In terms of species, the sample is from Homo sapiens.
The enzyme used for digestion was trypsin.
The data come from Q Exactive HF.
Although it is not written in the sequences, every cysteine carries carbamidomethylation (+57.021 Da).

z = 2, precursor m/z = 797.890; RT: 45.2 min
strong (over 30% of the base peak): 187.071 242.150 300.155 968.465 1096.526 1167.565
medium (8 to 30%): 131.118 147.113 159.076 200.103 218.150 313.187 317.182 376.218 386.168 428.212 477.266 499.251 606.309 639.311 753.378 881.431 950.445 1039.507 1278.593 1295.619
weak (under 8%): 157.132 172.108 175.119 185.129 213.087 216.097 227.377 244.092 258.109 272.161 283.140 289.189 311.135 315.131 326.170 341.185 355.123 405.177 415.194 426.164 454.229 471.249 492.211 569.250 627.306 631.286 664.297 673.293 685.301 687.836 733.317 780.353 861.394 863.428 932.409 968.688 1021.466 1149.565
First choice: DALQAGASQFETSAAK, 99%
Matched intensity: 81%
Bond coverage: 14 of 15
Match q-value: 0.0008
Measured neutral mass: 1593.765 Da
Matched peaks: [(147.113, "y(1)"), (218.150, "y(2)"), (289.189, "y(3)"), (376.218, "y(4)"), (477.266, "y(5)"), (606.309, "y(6)"), (753.378, "y(7)"), (881.431, "y(8)"), (968.465, "y(9)"), (1039.507, "y(10)"), (1096.526, "y(11)"), (1167.565, "y(12)"), (1295.619, "y(13)"), (187.071, "b(2)"), (300.155, "b(3)"), (428.212, "b(4)"), (499.251, "b(5)"), (627.306, "b(7)"), (863.428, "y(8)-18"), (1278.593, "y(13)-17"), (639.311, "y(13)-18(2+)"), (159.076, "a(2)"), (272.161, "a(3)"), (157.132, "int(AL-28)"), (172.108, "int(QA-28)"), (185.129, "int(AL)"), (200.103, "int(QA)"), (216.097, "int(SQ)"), (242.150, "int(LQ)"), (313.187, "int(ALQ)"), (405.177, "int(QFE)"), (492.211, "int(SQFE)")]